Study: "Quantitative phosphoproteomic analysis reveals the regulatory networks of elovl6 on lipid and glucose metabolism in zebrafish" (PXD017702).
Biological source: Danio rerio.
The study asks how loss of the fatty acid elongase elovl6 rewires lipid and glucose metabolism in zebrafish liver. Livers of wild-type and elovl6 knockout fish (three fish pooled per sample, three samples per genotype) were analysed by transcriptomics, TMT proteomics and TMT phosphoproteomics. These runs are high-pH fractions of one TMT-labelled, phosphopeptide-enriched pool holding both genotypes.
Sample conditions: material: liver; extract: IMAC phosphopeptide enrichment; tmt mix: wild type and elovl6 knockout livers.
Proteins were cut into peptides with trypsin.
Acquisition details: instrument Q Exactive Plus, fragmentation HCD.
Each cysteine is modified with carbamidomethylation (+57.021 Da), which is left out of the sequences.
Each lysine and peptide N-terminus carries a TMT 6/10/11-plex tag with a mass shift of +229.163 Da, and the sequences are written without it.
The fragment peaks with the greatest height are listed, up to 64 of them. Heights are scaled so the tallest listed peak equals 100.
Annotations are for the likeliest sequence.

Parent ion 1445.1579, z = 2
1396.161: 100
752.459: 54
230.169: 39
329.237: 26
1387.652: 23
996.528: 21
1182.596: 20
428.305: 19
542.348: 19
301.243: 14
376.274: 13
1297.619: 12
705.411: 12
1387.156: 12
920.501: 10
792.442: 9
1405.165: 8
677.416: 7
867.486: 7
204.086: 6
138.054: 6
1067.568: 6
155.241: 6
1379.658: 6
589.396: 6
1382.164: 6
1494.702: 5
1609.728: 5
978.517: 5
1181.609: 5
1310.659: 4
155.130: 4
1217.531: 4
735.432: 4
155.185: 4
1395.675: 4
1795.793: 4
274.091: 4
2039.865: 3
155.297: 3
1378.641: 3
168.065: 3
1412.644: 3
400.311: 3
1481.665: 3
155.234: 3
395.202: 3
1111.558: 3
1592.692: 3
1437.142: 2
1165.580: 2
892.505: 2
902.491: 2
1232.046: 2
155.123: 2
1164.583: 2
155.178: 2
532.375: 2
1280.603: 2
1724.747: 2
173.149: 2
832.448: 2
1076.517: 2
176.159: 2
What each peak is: tag ion (230.169) | a(1) (301.243) | b(1) (329.237) | y(1) (376.274) | a(2) (400.311) | b(2) (428.305) | y(2) (532.375) | b(3) (542.348) | y(3) (589.396) | a(4) (677.416) | b(4) (705.411) | y(4)-NH3 (735.432) | y(4) (752.459) | b(5) (792.442) | y(5) (867.486) | a(6) (892.505) | b(6)-H2O (902.491) | b(6) (920.501) | y(6)-H2O (978.517) | y(6) (996.528) | b(7) (1067.568) | y(7) (1111.558) | b(8)-NH3 (1164.583) | b(8)-NH3 iso1 (1165.580) | b(8) (1181.609) | y(8) (1182.596) | y(19)-H3PO4++ (1232.046) | y(9)-NH3 (1280.603) | y(9) (1297.619) | b(9) (1310.659) | p-H3PO4++ (1396.161) | y(10) (1412.644) | y(11)-H3PO4 (1481.665) | b(11)-H3PO4 (1494.702) | b(12)-H3PO4 (1609.728) | y(13)-H3PO4 (1724.747) | b(14)-H3PO4 (1795.793) | b(16)-H3PO4 (2039.865)
Best candidate: VVNYSQFNES(+79.97)DDADEDYGRK
ID confidence: 99%
Modified residues: phosphorylation on S10 | Calculated mass: 2888.2908 Da | Share of listed intensity explained: 79% | From protein: Nuclear casein kinase and cyclin-dependent kinase substrate 1 (nucks1a, Q66I37) | Protein's organism: Danio rerio | Order taken from the database: none